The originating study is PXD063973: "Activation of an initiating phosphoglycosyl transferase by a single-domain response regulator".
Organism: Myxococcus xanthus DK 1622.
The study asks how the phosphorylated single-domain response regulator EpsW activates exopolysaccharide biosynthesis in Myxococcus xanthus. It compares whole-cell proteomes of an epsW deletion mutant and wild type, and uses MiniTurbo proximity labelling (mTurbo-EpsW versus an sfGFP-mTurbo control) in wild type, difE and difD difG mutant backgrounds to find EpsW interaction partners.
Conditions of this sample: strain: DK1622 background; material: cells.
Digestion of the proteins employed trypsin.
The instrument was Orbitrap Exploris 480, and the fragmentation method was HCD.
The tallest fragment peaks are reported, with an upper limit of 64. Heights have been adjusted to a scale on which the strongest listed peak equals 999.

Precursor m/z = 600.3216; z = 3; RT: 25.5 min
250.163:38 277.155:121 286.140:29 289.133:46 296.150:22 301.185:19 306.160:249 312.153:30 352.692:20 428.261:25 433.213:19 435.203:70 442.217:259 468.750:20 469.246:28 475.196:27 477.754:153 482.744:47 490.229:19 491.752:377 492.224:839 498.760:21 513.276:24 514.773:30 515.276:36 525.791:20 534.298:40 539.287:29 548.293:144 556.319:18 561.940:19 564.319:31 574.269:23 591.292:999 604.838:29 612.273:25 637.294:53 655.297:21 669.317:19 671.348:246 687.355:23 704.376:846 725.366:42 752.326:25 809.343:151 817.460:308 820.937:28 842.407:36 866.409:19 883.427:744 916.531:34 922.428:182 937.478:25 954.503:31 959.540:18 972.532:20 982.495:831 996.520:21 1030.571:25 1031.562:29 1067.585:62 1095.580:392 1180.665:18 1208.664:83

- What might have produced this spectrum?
  SALRQDPDVILVGEMR
Match confidence: 0.99

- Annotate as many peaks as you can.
  286.14 -> VGE internal, 289.13 -> y2-NH3, 296.15 -> y5 2+, 306.16 -> y2, 312.15 -> PDV internal, 352.69 -> y6 2+, 428.26 -> b4, 433.21 -> b8-H2O 2+, 435.20 -> y3, 442.22 -> b8 2+, 475.20 -> y4-NH3, 482.74 -> b9-H2O 2+, 491.75 -> b9 2+, 492.22 -> y4, 513.28 -> LRQD internal, 548.29 -> b10 2+, 556.32 -> b5, 574.27 -> y5-NH3, 591.29 -> y5, 604.84 -> b11 2+, 671.35 -> b6, 687.36 -> y6-NH3, 704.38 -> y6, 817.46 -> y7, 820.94 -> y14 2+, 866.41 -> b8-NH3, 883.43 -> b8, 916.53 -> y8, 954.50 -> a9, 982.50 -> b9, 1031.56 -> y9, 1067.59 -> a10, 1095.58 -> b10, 1180.67 -> a11, 1208.66 -> b11
Likely co-fragmented peptide: YLIGDFGEER/2 at m/z 599.79, with 277.16 -> b2, 490.23 -> y4, 637.29 -> y5, 752.33 -> y6, 809.34 -> y7, 922.43 -> y8